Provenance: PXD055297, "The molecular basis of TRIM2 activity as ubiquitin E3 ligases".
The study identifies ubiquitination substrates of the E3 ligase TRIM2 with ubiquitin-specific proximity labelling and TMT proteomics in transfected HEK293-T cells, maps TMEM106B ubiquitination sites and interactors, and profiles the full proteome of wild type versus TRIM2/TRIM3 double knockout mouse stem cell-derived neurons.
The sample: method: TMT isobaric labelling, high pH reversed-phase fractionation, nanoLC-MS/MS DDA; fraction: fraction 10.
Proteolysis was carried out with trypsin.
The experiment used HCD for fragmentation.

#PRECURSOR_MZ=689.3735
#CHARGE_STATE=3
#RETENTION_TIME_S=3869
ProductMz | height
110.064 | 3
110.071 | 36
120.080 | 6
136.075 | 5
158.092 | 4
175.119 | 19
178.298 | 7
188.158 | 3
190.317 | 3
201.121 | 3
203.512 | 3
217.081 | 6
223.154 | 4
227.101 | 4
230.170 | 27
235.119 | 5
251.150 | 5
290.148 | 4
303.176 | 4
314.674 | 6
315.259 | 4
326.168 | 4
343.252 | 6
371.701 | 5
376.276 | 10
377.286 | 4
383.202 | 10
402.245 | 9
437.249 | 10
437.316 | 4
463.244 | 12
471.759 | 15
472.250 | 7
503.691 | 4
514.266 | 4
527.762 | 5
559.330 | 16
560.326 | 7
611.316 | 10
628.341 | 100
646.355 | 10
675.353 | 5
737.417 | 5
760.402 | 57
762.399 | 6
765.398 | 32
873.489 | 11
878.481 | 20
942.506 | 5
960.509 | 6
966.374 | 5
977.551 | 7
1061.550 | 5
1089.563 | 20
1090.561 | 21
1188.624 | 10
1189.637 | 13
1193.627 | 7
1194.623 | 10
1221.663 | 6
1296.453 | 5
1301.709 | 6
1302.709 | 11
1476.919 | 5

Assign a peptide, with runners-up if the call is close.
[TMT6plex]-ITDSNISEVLHPEVQR
How sure: 99%

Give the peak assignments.
175.12  y1+ +R
303.18  y2+ +Q
402.25  y3+ +V
628.34  y5+ +PE
314.67  y5++
765.40  y6+ +H
383.20  y6++
878.48  y7+ +L
977.55  y8+ +V
1193.63  y10+ +SE
343.25  b1+ +[TMT6plex]-I
559.33  b3+ +TD
646.36  b4+ +S
760.40  b5+ +N
873.49  b6+ +I
960.51  b7+ +S
1089.56  b8+ +E
1188.62  b9+ +V
1301.71  b10+ +L
158.09  y1-NH3+
514.27  y4-NH3+
611.32  y5-NH3+
942.51  b7-H2O+
315.26  a1+
201.12  int(IS)
217.08  int(TD)
223.15  int(LH-CO)
227.10  int(PE)
235.12  int(HP)
251.15  int(LH)
326.17  int(PEV)
110.07  imm. H
230.17  tag ion
1090.56  b8+ iso1
1189.64  b9+ iso1

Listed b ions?
b1, b3, b4, b5, b6, b7, b8, b9 and b10.

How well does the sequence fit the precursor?
m/z (calc) = 689.3742; error = -1.0 ppm.

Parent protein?
Protein AMN1 homolog (Amn1, B8JKV0, Mus musculus), residues 50 to 65.